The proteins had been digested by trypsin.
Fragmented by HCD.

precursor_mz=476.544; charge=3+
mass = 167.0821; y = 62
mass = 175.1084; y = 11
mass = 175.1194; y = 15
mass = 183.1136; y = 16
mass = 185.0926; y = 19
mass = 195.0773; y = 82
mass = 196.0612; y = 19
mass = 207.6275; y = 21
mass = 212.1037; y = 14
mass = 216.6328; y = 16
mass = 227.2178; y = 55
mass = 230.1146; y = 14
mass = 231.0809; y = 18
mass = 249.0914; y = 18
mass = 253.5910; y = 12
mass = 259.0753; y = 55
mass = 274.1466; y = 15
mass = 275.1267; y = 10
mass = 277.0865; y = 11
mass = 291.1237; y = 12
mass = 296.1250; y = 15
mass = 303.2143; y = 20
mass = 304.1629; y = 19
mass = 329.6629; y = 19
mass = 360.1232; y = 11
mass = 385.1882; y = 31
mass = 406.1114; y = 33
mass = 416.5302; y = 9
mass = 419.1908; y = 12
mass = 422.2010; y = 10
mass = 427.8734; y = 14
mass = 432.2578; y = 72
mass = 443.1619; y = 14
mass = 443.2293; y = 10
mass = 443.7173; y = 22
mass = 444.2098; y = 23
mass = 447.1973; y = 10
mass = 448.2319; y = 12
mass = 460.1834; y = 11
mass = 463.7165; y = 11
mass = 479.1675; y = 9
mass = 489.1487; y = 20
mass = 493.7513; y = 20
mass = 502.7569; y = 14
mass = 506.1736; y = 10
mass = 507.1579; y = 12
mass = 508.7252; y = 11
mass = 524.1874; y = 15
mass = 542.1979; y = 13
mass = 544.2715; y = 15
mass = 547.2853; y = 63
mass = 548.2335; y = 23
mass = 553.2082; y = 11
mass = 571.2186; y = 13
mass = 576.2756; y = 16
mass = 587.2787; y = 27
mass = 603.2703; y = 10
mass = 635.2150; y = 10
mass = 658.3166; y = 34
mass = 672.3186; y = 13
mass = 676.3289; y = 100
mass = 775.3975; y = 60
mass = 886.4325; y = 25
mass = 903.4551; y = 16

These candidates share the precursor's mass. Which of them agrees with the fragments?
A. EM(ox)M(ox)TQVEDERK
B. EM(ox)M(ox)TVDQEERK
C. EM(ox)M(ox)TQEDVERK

Answer: A (EM(ox)M(ox)TQVEDERK).

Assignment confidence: confident
Fragment matches:
y3-H2O²⁺	207.63
internal TQ-H2O	212.10
y3²⁺	216.63
internal TQ	230.11
a2	249.09
b2-H2O	259.08
y4²⁺	274.15
b2	277.09
y2	303.21
y5-H2O²⁺	329.66
b3-CH4SO	360.12
b3-H2O	406.11
y3	432.26
y7-H2O²⁺	443.23
y7-NH3²⁺	443.72
y8-H2O²⁺	493.75
y8²⁺	502.76
b4-H2O	507.16
internal M(ox)M(ox)TQ	524.19
y9-CH4SO²⁺	544.27
y4	547.29
y9²⁺	576.28
b5-H2O	635.22
y5-H2O	658.32
y5	676.33
y6	775.40
y7-NH3	886.43
y7	903.46